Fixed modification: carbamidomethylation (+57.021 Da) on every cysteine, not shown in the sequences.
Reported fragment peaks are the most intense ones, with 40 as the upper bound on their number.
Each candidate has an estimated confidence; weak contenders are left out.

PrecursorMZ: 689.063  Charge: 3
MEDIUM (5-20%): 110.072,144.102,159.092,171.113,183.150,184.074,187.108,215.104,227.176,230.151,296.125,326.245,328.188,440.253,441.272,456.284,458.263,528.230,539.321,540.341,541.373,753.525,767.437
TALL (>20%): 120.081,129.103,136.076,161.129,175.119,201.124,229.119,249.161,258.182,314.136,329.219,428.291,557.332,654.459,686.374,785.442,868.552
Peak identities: none made
Candidate: not identified
Neutral mass: 2064.167 Da

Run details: Sample origin: Neurospora crassa. The study asks how Neurospora crassa changes protein phosphorylation in the first minutes after sensing plant cell wall-related sugars. Sucrose-grown wild-type mycelium was starved briefly, then shifted for 2 min to D-galacturonic acid plus L-rhamnose, D-glucose, D-xylose, cellobiose or glucomannodextrins, or kept for 1 h without carbon, with 4 biological replicates. Global proteome and IMAC-enriched phosphoproteome were measured label-free. enzyme=trypsin. Instrument used: Q Exactive.